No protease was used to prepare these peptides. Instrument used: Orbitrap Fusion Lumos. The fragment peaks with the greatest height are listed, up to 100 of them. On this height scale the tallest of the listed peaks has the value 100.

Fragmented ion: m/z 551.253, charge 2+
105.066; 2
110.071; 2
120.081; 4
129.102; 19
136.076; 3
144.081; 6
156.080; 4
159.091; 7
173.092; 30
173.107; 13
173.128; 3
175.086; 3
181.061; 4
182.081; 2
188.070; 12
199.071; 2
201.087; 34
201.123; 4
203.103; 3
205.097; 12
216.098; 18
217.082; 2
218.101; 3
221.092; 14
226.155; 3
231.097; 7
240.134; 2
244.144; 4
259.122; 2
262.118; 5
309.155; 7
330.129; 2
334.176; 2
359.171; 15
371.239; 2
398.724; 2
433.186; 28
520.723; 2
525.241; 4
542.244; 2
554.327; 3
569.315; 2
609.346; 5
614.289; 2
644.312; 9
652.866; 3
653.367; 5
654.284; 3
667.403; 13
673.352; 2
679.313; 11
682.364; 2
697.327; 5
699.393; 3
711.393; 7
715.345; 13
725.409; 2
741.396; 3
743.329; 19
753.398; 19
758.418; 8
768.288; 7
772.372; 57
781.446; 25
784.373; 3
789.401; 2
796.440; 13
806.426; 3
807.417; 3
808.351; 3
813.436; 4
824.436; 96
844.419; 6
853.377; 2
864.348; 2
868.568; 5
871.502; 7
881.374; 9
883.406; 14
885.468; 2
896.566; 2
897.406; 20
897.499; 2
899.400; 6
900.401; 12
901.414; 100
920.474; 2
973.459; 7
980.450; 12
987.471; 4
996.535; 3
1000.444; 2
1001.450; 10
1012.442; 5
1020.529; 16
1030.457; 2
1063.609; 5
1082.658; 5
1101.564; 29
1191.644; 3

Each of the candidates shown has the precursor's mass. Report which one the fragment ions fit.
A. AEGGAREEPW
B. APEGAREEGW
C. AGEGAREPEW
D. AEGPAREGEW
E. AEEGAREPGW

E, sequence AEEGAREPGW.

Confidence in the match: 0.99
Labelled peaks: imm(W) (159.09), a2 (173.09), b2 (201.09), y1 (205.10), y2 (262.12), b3 (330.13), y3 (359.17), precursor-H2O^2 (542.24), b6 (614.29), y5 (644.31), y6 (715.35), b7 (743.33), y7 (772.37), y8-H2O (883.41), b9 (897.41), y8 (901.41), y9-H2O (1012.44), y9 (1030.46)